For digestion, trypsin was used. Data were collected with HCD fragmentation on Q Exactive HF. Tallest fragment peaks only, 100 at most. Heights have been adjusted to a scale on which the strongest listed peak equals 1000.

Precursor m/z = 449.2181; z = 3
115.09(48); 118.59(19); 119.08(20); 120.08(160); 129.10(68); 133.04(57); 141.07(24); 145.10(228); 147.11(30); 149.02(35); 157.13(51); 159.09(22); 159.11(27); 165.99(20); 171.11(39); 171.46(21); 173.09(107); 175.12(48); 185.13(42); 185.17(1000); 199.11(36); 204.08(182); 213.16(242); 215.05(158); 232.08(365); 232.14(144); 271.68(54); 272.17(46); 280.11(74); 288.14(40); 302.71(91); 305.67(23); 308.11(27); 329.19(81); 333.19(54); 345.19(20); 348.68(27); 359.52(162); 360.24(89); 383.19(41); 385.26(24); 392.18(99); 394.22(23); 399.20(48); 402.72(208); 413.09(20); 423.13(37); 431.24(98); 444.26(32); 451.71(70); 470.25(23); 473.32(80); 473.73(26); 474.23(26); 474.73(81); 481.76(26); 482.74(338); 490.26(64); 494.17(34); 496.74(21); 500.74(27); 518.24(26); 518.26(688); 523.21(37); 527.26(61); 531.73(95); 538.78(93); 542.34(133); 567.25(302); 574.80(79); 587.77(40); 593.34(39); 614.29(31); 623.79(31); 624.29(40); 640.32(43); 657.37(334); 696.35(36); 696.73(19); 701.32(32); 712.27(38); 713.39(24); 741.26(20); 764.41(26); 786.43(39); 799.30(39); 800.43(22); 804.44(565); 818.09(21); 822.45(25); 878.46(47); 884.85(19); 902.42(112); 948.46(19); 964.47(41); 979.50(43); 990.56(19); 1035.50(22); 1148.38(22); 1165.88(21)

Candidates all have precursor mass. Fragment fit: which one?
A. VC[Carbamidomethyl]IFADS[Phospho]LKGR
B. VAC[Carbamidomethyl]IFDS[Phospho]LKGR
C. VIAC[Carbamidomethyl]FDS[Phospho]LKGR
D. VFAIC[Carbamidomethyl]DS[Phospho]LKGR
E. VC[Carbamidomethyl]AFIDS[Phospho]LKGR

Best fit: C
The counts of b and y ions that match are 6 for A, 9 for B, 11 for C, 6 for D and 6 for E.

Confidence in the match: 99%
Identified fragments: imm(F) 120.08; imm(C(cam)) 133.04; internal IA-CO 157.13; y(1) 175.12; internal IA 185.13; a(2) 185.17; internal AC[Carbamidomethyl]-CO 204.08; b(2) 213.16; internal AC[Carbamidomethyl] 232.08; y(2) 232.14; y(5)-H3PO4++ 271.68; internal C[Carbamidomethyl]F-CO 280.11; internal C[Carbamidomethyl]F 308.11; y(6)-H3PO4++ 329.19; y(3) 360.24; y(7)-H3PO4++ 402.72; internal C[Carbamidomethyl]FD 423.13; y(7)++ 451.71; y(4) 473.32; y(8)-H3PO4++ 482.74; internal AC[Carbamidomethyl]FD 494.17; y(9)-H3PO4++ 518.26; y(8)-NH3++ 523.21; y(8)++ 531.73; y(5)-H3PO4 542.34; y(9)++ 567.25; y(10)-H3PO4++ 574.80; y(10)++ 623.79; y(10)++ iso1 624.29; y(5) 640.32; y(6)-H3PO4 657.37; y(7)-H3PO4 804.44; y(7) 902.42; y(8)-H3PO4 964.47; y(9)-H3PO4 1035.50